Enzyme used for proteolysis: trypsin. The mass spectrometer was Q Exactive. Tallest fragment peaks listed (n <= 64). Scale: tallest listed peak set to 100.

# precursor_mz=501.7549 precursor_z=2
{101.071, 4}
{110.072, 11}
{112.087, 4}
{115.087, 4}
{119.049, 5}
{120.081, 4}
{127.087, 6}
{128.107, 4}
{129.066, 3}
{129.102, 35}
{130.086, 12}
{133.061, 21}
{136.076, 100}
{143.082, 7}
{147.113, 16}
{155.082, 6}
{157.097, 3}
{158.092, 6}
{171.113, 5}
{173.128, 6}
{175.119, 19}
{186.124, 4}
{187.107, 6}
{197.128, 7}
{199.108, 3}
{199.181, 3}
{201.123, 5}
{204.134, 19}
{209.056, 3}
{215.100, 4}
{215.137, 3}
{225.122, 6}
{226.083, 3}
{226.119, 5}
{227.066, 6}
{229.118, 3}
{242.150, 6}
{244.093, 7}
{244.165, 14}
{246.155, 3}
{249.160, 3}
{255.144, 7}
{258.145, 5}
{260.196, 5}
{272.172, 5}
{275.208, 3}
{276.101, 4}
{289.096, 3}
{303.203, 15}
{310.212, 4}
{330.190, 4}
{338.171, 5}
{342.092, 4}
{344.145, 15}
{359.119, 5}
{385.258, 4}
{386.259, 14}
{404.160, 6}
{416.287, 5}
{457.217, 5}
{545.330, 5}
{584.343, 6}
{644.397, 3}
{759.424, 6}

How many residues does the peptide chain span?
It has 9 residues.

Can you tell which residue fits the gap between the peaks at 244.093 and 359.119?
The separation is 115.026, consistent with aspartate (D) at residue mass 115.027.

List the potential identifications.
* DQDVEIVGK | 90%

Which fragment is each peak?
y1 (147.113); y2 (204.134); y3 (303.203); y4 (416.287); y5 (545.330); y6 (644.397); y7 (759.424); b2 (244.093); b3 (359.119); y1-H2O (129.102); y1-NH3 (130.086); y2-H2O (186.124); y2-NH3 (187.107); b2-H2O (226.083); b2-NH3 (227.066); b3-NH3 (342.092); internal DVE (344.145); Q immonium (101.071)

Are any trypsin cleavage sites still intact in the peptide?
Count: 0.

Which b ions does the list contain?
b2 and b3.

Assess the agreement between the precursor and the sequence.
The theoretical value, m/z 501.7587, yields a relative error of -7.7 ppm.

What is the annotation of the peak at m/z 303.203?
m/z 303.203 = y3; the last 3 residues (VGK), charge 1+.